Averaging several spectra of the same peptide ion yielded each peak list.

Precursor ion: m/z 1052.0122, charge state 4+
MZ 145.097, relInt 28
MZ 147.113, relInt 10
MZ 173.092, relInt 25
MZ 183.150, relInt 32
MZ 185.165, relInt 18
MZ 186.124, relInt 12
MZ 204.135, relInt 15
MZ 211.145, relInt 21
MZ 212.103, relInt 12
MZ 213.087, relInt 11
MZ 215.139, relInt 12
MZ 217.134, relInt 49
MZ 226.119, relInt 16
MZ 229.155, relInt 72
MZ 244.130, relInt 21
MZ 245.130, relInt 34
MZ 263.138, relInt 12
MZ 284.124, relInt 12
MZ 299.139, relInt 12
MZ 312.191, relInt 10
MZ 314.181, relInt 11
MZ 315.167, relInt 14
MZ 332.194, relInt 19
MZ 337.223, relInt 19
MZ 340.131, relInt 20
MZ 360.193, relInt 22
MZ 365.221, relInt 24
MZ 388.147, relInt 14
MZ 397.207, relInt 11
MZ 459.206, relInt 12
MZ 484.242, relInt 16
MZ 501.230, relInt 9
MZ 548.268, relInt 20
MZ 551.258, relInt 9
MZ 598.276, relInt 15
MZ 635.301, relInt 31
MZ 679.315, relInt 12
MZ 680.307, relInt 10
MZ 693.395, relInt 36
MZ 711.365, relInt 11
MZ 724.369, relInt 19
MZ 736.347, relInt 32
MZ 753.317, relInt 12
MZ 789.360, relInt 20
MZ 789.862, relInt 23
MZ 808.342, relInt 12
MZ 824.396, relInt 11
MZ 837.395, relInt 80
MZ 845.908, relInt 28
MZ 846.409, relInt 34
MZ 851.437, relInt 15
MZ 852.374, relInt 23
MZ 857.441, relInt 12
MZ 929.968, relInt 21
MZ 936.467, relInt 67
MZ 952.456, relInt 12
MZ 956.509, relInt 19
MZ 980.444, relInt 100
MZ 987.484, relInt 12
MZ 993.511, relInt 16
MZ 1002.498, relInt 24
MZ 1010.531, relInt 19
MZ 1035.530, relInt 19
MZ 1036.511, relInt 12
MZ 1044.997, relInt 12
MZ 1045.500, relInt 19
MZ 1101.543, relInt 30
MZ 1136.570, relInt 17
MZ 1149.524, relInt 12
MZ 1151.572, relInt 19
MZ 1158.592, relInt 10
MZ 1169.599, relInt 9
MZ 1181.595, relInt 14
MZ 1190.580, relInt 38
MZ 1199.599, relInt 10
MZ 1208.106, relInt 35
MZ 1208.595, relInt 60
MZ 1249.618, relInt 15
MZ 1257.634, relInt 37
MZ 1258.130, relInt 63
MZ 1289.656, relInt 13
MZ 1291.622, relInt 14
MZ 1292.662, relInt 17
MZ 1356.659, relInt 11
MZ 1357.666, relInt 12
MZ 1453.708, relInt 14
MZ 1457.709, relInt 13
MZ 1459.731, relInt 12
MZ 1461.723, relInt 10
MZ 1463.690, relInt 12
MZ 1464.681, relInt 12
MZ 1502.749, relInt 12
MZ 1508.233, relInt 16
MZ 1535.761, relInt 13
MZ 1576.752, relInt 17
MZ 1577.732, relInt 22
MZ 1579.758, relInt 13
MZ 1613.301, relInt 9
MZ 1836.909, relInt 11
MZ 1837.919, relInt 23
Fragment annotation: 980.444 = b10 | 837.395 = y8 | 936.467 = y9 | 1258.130 = y23 2+ | 1208.595 = y22 2+ | 1190.580 = b12 | 846.409 = b17 2+ M+1 | 736.347 = y7 | 183.150 = int PI-CO | 635.301 = y6 | 1101.543 = y20 2+ | 845.908 = b17 2+ | 145.097 = a2 | 173.092 = b2 | 1002.498 = b20 2+ | 852.374 = b9 | 789.862 = b16 2+ M+1 | 1577.732 = b16 | 211.145 = int PI | 929.968 = y17 2+ | 789.360 = b16 2+ | 548.268 = y5 | 332.194 = y3 | 1035.530 = y10 | 1045.500 = y19 2+ M+1 | 1151.572 = y32 3+ | 1576.752 = b30-H2O 2+ | 1136.570 = y11 | 226.119 = int QP | 484.242 = int PITGD | 1508.233 = y28 2+ | 598.276 = int PITGDN | 1249.618 = y23-NH3 2+ | 204.135 = y2 | 315.167 = y3-NH3 | 388.147 = int TGDN | 1453.708 = b28 2+ | 1291.622 = b13 | 1457.709 = y27 2+ | 753.317 = b8 | 1464.681 = b15 M+1 | 987.484 = y18 2+ | 215.139 = int IT | 1044.997 = y19 2+ | 1463.690 = b15 | 186.124 = y2-H2O | 1357.666 = y13 M+1 | 952.456 = a10 | 284.124 = b3-H2O | 314.181 = y3-H2O | 1356.659 = y13 | 824.396 = a9 | 1199.599 = y22-H2O 2+ | 147.113 = y1 | 312.191 = int PIT | 1613.301 = y30 2+
Assignment: TAEGGAEHVQPITGDNIVN[Deamidated]VLDDFRQAGYTVVTTSSEQGK
Certainty: 95%
Could also be: TAEGGAEHVQPITGDN[Deamidated]IVNVLDDFRQAGYTVVTTSSEQGK [5%]
PTMs: deamidation on N19
Formula: C179H282N50O67
Species: Escherichia coli
Stretches of unproven order: T1-A2, E3-H8, P11-I12, G14-D15, N19-V20, F24-A27, S36-E37

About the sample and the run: Biological source: Escherichia coli. Which fragmentation method? HCD.